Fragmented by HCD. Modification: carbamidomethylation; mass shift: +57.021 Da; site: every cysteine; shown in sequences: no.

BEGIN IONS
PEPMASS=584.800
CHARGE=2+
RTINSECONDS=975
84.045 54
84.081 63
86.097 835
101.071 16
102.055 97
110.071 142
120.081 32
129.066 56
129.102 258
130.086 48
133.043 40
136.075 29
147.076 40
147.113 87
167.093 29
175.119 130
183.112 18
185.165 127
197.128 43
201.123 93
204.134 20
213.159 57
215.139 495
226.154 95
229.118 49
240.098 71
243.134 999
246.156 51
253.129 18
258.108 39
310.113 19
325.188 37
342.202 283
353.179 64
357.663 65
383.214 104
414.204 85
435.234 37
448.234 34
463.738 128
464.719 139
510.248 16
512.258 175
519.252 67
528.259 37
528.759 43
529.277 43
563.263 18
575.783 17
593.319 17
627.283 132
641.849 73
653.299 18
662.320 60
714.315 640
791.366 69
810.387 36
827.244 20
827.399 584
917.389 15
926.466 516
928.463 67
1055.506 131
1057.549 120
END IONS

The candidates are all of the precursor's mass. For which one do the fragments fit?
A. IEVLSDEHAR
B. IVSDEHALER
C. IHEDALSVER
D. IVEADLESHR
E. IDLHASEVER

Select A (IEVLSDEHAR). Matched b and y ions stand at 15 for A, 4 for B, 3 for C, 7 for D and 7 for E.

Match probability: 0.99
Fragment matches: 84.045: imm. E-H2O | 86.097: imm. L/I | 102.055: imm. E | 110.071: imm. H | 175.119: y1 | 183.112: internal LS-H2O | 185.165: internal VL-CO | 201.123: internal LS | 213.159: internal VL | 215.139: a2 | 229.118: internal EV | 243.134: b2 | 246.156: y2 | 342.202: b3 | 357.663: y6++ | 383.214: y3 | 414.204: y7++ | 463.738: y8++ | 512.258: y4 | 519.252: y9-H2O++ | 528.259: y9++ | 528.759: y9++ isotope | 627.283: y5 | 714.315: y6 | 827.399: y7 | 926.466: y8 | 1055.506: y9